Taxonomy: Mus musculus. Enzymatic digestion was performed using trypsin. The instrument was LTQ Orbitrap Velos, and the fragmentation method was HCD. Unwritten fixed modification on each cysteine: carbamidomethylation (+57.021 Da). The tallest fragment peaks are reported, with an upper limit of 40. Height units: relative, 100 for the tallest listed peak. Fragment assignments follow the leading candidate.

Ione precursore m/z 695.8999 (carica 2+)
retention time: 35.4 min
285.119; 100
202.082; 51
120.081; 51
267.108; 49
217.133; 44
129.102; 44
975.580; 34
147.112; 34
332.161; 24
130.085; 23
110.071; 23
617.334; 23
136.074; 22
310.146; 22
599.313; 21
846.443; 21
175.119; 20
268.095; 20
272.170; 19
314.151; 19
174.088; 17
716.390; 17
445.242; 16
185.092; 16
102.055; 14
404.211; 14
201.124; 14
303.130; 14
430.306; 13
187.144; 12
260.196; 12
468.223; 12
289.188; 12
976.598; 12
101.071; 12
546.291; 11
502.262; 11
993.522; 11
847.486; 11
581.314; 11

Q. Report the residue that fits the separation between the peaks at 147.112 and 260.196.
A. A residue mass of 113.084, that of leucine or isoleucine (L/I), matches the observed gap of 113.084.

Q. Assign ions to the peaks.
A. y1+ = 147.112, y2+ = 260.196, y4+ = 430.306, y9+ = 975.580, b2+ = 202.082, b3+ = 303.130, y1-H2O+ = 129.102, y1-NH3+ = 130.085, b3-H2O+ = 285.119, a2+ = 174.088, int. PSF-H2O = 314.151, int. PSF = 332.161, int. LPSF = 445.242, int. PSFLT = 546.291, F immonium = 120.081

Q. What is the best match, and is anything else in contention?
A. NSTLPSFLTAVLK
Confidence in the match: very strong
Could also be: none

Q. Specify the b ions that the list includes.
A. b2 and b3.

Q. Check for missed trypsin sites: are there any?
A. No missed cleavages.